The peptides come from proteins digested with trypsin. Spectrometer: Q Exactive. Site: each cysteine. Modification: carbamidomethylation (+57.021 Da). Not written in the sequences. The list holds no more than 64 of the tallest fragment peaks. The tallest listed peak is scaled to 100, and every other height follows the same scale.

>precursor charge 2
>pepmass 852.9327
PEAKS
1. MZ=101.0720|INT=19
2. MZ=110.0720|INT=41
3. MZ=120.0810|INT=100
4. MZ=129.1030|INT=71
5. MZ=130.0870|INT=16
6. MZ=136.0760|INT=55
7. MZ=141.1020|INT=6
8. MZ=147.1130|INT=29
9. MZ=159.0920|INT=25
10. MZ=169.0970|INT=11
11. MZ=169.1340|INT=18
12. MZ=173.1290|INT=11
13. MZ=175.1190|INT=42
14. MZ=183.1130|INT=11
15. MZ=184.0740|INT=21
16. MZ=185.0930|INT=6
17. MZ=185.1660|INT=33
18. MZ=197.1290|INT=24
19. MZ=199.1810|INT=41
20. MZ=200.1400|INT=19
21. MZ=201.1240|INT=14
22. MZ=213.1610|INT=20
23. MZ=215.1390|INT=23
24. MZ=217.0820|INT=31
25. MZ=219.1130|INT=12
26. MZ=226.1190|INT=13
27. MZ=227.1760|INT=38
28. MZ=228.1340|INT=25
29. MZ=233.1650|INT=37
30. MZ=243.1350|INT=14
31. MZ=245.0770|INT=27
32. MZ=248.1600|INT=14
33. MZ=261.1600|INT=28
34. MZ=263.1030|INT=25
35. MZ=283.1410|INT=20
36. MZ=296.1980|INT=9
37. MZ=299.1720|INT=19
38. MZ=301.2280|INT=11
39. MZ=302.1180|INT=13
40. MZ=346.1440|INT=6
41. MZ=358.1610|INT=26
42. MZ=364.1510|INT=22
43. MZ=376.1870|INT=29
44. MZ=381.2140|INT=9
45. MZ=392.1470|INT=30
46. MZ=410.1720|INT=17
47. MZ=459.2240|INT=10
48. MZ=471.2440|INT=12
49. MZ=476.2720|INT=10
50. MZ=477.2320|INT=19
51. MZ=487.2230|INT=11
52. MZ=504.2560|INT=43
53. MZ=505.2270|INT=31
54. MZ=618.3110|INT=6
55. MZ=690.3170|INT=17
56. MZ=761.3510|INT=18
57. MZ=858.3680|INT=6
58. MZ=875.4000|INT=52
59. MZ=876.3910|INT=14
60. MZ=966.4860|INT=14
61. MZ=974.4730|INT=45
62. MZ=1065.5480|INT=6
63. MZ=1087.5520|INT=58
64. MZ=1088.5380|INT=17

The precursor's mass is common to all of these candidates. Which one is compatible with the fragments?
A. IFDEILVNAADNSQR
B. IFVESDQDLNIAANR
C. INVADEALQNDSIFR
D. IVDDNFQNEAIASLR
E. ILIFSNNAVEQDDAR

Answer: A
Totals of matched b and y ions: 11 for A, 2 for B, 2 for C, 2 for D and 2 for E.

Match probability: 0.99
Ion assignments: 101.0720 is immonium Q, 120.0810 is immonium F, 175.1190 is y1, 233.1650 is a2, 261.1600 is b2, 358.1610 is DEI internal, 376.1870 is b3, 392.1470 is FDE internal, 471.2440 is DEIL internal, 477.2320 is a4, 487.2230 is b4-H2O, 504.2560 is y4, 505.2270 is b4, 618.3110 is b5, 690.3170 is y6, 761.3510 is y7, 858.3680 is y8-NH3, 875.4000 is y8, 974.4730 is y9, 1087.5520 is y10